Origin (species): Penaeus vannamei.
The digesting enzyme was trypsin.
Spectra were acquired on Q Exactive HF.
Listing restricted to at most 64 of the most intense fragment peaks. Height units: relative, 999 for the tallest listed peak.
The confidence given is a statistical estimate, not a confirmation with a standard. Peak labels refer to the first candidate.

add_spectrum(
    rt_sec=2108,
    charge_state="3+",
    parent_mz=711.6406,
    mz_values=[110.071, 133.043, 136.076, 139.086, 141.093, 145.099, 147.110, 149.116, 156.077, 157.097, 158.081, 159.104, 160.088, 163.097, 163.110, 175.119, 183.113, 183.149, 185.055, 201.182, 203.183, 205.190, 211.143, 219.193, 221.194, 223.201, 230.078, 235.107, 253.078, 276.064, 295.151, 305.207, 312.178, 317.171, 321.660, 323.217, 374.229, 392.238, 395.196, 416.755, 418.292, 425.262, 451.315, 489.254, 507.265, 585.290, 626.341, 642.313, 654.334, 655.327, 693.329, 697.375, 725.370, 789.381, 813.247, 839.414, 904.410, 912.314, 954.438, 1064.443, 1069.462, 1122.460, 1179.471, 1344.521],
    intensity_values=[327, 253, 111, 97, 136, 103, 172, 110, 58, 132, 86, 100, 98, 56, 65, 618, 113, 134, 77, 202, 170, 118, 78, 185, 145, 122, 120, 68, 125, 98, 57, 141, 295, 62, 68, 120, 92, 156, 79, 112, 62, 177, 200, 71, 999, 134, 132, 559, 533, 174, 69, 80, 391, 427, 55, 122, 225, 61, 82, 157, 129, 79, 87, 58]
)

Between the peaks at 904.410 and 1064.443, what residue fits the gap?
It works out to 160.033, which fits cysteine (C) with carbamidomethylation (residue mass 160.031).

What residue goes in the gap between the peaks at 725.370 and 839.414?
The distance between the peaks is 114.044, which fits the residue mass of asparagine (N), 114.043.

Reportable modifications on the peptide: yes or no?
The answer is yes: an iTRAQ 8-plex tag on the N-terminus, carbamidomethylation on C8 and carbamidomethylation on C12.

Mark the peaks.
175.119 y(1) +R, 312.178 y(2) +H, 425.262 y(3) +L, 585.290 y(4) +C[Carbamidomethyl], 642.313 y(5) +G, 321.660 y(5)(2+), 789.381 y(6) +F, 395.196 y(6)(2+), 904.410 y(7) +D, 1064.443 y(8) +C[Carbamidomethyl], 1179.471 y(9) +D, 392.238 b(1) +[iTRAQ8plex]-S, 507.265 b(2) +D, 654.334 b(3) +F, 725.370 b(4) +A, 839.414 b(5) +N, 954.438 b(6) +D, 1069.462 b(7) +D, 1344.521 b(9) +C[Carbamidomethyl]D, 295.151 y(2)-17, 489.254 b(2)-18, 626.341 a(3), 230.078 internal-ND, 276.064 internal-DC[Carbamidomethyl], 110.071 imm H, 133.043 imm C(cam)

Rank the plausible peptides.
[iTRAQ8plex]-SDFANDDC[Carbamidomethyl]DFGC[Carbamidomethyl]LHR
Reliability: high, 99%
Lower-ranked matches: none found

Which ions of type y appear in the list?
y1, y2, y3, y4, y5, y6, y7, y8 and y9.

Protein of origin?
Alpha-mannosidase (C7M84_021358, A0A3R7QZR3), residues 873 to 887.